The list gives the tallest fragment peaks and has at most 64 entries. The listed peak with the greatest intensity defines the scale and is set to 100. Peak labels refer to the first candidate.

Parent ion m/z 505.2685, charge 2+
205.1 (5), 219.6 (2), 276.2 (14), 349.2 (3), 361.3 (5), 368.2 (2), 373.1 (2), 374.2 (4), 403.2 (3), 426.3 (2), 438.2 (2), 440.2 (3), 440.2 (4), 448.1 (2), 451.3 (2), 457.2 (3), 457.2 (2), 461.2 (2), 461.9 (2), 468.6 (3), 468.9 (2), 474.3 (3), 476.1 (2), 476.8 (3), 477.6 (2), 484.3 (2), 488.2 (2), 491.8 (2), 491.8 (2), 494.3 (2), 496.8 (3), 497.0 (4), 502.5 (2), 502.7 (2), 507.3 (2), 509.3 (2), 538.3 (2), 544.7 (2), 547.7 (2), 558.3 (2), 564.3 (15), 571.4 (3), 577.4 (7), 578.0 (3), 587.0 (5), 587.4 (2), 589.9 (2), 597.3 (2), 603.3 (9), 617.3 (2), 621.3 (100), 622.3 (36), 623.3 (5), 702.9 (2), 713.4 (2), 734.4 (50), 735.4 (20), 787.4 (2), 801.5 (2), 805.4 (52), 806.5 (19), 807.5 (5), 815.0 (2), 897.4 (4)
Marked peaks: b2 205.1, b3 276.2, y3 349.2, a4 361.3, y8++ 403.2, y9++ 476.8, y5 564.3, y6-H2O 603.3, y6 621.3, y6 13C 622.3, y7 734.4, y7 13C 735.4, y8-H2O 787.4, y8 805.4, y8 13C 806.5
What it could be:
* GFAIGSQTTK, probability 0.99
Modified residues: none
Precursor error: -1.5 ppm
Bond coverage: 6 of 9
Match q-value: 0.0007
Source protein: PEST proteolytic signal-containing nuclear protein (PCNP, Q8WW12)

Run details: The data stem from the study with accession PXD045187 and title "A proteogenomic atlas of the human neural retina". Sample origin: Homo sapiens. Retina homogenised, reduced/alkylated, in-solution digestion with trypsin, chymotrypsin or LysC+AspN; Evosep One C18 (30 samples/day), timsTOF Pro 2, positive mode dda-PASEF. Sample details: material: neural retina; clinical group: healthy (no visual impairment). enzyme=chymotrypsin. The spectra were recorded on timsTOF Pro 2. Fragment masses are of low resolution, good to about 0.5 m/z.